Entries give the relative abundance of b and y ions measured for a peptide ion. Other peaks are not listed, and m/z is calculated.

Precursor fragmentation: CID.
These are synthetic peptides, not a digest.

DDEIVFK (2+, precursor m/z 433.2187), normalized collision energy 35
147.113|11 "y1"
231.061|49 "b2"
294.181|52 "y2"
318.192|2 "y5++"
360.104|31 "b3"
375.705|8 "y6++"
393.250|62 "y3"
473.188|30 "b4"
506.334|47 "y4"
572.256|23 "b5"
635.376|100 "y5"
719.325|15 "b6"
750.403|2 "y6"

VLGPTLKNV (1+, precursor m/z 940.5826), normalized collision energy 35
360.224|13 "y3"
468.282|10 "b5"
473.308|8 "y4"
574.356|1 "y5"
581.366|66 "b6"
671.409|28 "y6"
709.461|41 "b7"
728.430|100 "y7"
823.504|45 "b8"
841.514|17 "y8"

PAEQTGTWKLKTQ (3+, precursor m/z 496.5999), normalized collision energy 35
147.076|2 "y1"
169.097|8 "b2"
245.155|1 "y4++"
248.124|8 "y2"
298.140|8 "b3"
309.203|3 "y5++"
376.219|6 "y3"
402.242|9 "y6++"
426.198|7 "b4"
452.766|16 "y7++"
481.277|9 "y8++"
489.303|13 "y4"
527.246|5 "b5"
531.801|9 "y9++"
556.790|6 "b10++"
584.267|4 "b6"
595.830|14 "y10++"
617.398|31 "y5"
620.838|21 "b11++"
660.351|55 "y11++"
671.362|6 "b12++"
685.315|4 "b7"
695.870|100 "y12++"
803.477|5 "y6"
871.394|2 "b8"
904.525|1 "y7"
961.547|2 "y8"
999.489|2 "b9"
1062.594|1 "y9"
1112.573|1 "b10"

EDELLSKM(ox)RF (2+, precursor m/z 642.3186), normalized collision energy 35
245.077|6 "b2"
322.187|9 "y2"
374.119|19 "b3"
399.221|6 "y6++"
455.763|25 "y7++"
469.223|50 "y3"
487.203|16 "b4"
520.284|100 "y8++"
559.779|44 "b9++"
577.797|28 "y9++"
597.318|25 "y4"
600.288|12 "b5"
684.350|91 "y5"
797.434|50 "y6"
910.518|9 "y7"